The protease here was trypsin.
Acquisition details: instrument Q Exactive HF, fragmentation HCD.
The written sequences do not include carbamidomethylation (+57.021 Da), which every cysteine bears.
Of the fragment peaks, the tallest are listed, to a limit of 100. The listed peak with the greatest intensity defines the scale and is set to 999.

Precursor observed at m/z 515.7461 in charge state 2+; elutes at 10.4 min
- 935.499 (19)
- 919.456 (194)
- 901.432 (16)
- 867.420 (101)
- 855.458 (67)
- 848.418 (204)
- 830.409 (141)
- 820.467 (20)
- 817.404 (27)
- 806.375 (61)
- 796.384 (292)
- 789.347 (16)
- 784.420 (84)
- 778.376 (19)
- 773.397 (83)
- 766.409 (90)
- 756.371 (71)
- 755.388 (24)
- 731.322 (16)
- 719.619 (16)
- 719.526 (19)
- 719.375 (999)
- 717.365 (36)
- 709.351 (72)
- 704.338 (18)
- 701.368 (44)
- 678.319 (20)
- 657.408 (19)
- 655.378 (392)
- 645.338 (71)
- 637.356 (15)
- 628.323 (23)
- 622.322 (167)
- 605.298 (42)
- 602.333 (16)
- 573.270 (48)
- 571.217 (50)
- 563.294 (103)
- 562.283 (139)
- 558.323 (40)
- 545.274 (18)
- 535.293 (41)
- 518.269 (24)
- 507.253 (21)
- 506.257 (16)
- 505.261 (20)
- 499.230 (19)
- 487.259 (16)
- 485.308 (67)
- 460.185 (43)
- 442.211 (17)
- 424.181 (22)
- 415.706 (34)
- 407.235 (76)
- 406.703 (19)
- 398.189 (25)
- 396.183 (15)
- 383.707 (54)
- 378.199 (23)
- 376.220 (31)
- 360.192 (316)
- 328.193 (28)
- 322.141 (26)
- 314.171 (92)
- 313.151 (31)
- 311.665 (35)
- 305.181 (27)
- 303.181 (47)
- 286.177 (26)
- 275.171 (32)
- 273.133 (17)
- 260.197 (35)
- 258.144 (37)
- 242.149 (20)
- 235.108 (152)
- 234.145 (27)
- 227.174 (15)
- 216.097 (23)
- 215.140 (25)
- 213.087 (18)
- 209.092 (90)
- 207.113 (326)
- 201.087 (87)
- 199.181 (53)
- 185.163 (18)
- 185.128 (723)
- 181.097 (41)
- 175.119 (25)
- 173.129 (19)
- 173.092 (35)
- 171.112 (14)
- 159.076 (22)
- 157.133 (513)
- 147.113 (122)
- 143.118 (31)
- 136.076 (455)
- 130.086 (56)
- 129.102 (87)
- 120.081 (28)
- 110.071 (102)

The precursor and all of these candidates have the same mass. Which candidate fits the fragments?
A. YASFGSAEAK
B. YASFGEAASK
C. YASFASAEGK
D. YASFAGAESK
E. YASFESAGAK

B - YASFGEAASK. Matching the b and y ions to the spectrum gives 8 for A, 11 for B, 7 for C, 8 for D and 8 for E.

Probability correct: 99%
Assigned peaks: imm(F) = 120.08 | y(1)-H2O+ = 129.10 | y(1)-NH3+ = 130.09 | imm(Y) = 136.08 | y(1)+ = 147.11 | a(2)+ = 207.11 | y(2)+ = 234.15 | b(2)+ = 235.11 | y(6)-NH3++ = 273.13 | y(3)+ = 305.18 | b(3)+ = 322.14 | y(4)+ = 376.22 | y(5)+ = 505.26 | y(6)+ = 562.28 | y(7)+ = 709.35 | y(8)-H2O+ = 778.38 | y(8)+ = 796.38 | y(9)+ = 867.42
Likely co-fragmented peptide: SGIQCPIQK, 2+, precursor 515.77. Ions: b(3)+ = 258.14 | y(2)+ = 275.17 | y(4)+ = 485.31 | y(5)+ = 645.34 | b(7)+ = 756.37 | y(6)+ = 773.40